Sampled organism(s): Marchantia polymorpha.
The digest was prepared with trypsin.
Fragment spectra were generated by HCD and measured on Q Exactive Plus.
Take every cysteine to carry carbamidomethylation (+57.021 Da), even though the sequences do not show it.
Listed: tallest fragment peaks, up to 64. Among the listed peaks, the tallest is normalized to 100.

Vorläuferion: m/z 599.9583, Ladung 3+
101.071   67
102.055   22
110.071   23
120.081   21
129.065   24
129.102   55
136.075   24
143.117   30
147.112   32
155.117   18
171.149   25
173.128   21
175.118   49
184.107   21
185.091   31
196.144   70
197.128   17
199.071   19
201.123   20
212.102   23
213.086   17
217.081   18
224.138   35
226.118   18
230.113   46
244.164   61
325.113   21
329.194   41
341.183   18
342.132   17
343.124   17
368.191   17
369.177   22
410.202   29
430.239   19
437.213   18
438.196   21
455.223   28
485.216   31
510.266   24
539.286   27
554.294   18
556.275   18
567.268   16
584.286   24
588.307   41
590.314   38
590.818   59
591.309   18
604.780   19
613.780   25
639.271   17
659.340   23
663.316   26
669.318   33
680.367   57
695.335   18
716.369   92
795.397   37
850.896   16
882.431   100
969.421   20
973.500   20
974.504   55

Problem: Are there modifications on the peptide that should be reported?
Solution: No, there is none to report.

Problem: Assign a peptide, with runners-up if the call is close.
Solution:
#1 QGSSIVDTQSDGIEHPK	very strong, 99%

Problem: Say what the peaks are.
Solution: 882.43 is y8, 101.07 is a1, 244.16 is y2, 680.37 is y6, 129.10 is y1-H2O, 795.40 is y7, 669.32 is b7-H2O, 147.11 is y1, 455.22 is b5-H2O, 663.32 is y12^2, 613.78 is y11^2, 510.27 is y4, 110.07 is immonium H, 102.06 is immonium E, 604.78 is y11-H2O^2, 556.28 is y10^2, 554.29 is b6-H2O, 437.21 is internal GIEH, 343.12 is b4-NH3

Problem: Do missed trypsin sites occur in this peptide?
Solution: None.

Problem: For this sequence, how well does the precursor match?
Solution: Using the theoretical m/z of 599.9586, one obtains an error of -0.6 ppm.

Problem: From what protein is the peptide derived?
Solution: alpha,alpha-trehalose-phosphate synthase (UDP-forming) (AXG93_2852s1030, A0A176WKJ3), residues 451 to 467.